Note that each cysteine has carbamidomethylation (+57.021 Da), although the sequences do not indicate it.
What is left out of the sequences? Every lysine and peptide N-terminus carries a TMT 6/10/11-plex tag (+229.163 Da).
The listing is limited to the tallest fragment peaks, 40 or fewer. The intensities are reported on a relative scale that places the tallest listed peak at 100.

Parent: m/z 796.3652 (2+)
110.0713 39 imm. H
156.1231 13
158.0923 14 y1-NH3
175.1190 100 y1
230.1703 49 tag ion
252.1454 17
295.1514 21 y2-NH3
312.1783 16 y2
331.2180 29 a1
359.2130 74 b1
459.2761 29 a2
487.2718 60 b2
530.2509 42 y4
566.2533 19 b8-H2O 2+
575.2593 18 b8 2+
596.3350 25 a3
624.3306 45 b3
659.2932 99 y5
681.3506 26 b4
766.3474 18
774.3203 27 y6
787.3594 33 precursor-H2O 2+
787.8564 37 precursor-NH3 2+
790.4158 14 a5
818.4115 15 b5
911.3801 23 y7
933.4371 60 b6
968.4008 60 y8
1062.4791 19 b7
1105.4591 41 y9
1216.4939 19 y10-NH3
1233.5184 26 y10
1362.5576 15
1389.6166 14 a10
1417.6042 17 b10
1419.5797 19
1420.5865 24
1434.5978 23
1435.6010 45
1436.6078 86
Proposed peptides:
1. EQHGHDESMHR	99%
PTMs: only the fixed ones; Chemical formula: C61[13C]4H99N22[15N]O22S; Calculated monoisotopic mass: 1590.7160 Da; Precursor error: -0.1 ppm; Share of listed intensity explained: 81%; Backbone bonds with an ion: 10 of 10; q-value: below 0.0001; Protein: Probable D-lactate dehydrogenase, mitochondrial (Ldhd, Q7TNG8)

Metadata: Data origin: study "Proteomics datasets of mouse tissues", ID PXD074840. Sample origin: Mus musculus. Sample conditions: strain: C57BL/6N; sex: male and female mixed in TMT set. The peptides come from proteins digested with trypsin. Note that the data were acquired on Orbitrap Exploris 240 with HCD fragmentation.